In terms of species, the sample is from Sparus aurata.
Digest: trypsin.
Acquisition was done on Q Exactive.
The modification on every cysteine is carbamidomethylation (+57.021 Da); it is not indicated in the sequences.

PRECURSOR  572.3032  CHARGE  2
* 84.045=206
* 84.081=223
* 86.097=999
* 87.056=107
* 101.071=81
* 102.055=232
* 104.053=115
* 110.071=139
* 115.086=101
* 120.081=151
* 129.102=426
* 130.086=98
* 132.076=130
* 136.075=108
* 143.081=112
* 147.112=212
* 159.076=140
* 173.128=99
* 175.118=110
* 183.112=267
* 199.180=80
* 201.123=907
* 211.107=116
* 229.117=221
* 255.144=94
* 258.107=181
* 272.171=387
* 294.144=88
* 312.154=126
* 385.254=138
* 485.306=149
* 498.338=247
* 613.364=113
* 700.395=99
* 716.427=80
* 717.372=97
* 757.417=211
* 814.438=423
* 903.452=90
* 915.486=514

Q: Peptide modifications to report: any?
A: No, nothing to report.

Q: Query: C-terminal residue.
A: R (arginine).

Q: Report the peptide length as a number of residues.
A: 11 residues.

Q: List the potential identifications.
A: EVTGGSDLLPR, 0.99

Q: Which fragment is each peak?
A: {"175.118": "y1", "272.171": "y2", "385.254": "y3", "498.338": "y4", "613.364": "y5", "700.395": "y6", "757.417": "y7", "814.438": "y8", "915.486": "y9", "229.117": "b2", "255.144": "y2-17", "211.107": "b2-18", "312.154": "b3-18", "102.055": "a1", "201.123": "a2", "159.076": "TG internal", "84.045": "imm E-18", "86.097": "imm L/I"}

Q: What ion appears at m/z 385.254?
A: The signal at m/z 385.254 is annotated y3: the last 3 residues (LPR), charge 1+.

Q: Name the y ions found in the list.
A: y1, y2, y3, y4, y5, y6, y7, y8 and y9.

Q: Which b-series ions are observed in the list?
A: b2.